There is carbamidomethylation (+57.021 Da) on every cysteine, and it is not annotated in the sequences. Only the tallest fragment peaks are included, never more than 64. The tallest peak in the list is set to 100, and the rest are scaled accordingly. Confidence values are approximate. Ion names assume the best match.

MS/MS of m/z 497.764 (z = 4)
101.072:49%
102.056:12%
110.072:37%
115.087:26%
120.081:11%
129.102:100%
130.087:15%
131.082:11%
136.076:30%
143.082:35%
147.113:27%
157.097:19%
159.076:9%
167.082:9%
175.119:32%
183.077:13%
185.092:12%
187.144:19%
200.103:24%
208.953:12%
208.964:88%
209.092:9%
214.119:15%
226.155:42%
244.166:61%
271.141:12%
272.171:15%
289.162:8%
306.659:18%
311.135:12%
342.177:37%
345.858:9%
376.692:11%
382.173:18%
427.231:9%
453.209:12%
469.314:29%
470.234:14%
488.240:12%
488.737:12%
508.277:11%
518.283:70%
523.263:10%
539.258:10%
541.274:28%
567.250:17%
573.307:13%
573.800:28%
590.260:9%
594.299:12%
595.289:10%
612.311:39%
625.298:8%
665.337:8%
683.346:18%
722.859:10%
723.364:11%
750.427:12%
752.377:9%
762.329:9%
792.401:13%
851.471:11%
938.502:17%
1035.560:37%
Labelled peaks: 147.113 (y1), 244.166 (y2), 469.314 (y4), 750.427 (y7), 851.471 (y8), 938.502 (y9), 1035.560 (y10), 518.283 (y10(2+)), 345.858 (y10(3+)), 470.234 (b5), 541.274 (b6), 612.311 (b7), 683.346 (b8), 129.102 (y1-H2O), 130.087 (y1-NH3), 226.155 (y2-H2O), 573.307 (y11-H2O(2+)), 573.800 (y11-NH3(2+)), 311.135 (b3-NH3), 382.173 (b4-NH3), 453.209 (b5-NH3), 523.263 (b6-H2O), 594.299 (b7-H2O), 595.289 (b7-NH3), 665.337 (b8-H2O), 101.072 (a1), 115.087 (int. AA-CO), 143.082 (int. AA), 157.097 (int. PS-CO), 167.082 (int. PS-H2O), 185.092 (int. PS), 200.103 (int. QA), 214.119 (int. AAA), 271.141 (int. QAA), 342.177 (int. QAAA), 567.250 (int. PSTSGH), 110.072 (imm H)
Interpretation: QQAAAAAAAAQPSTSGHPKPK
Confidence: very high
Modifications: none; Backbone bonds with an ion: 11 of 20; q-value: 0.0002; Neutral mass: 1987.027 Da; Order not shown by the fragments: Q1-A5, A9-Q11, S15-H17, P18-K19

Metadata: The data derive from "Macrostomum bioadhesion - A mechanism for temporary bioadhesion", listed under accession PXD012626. In terms of species, the sample is from Macrostomum lignano. Sample conditions: strain: DV1; material: tail tissue; extract: deglycosylated. Digestion: trypsin. Fragment spectra were generated by HCD and measured on Q Exactive.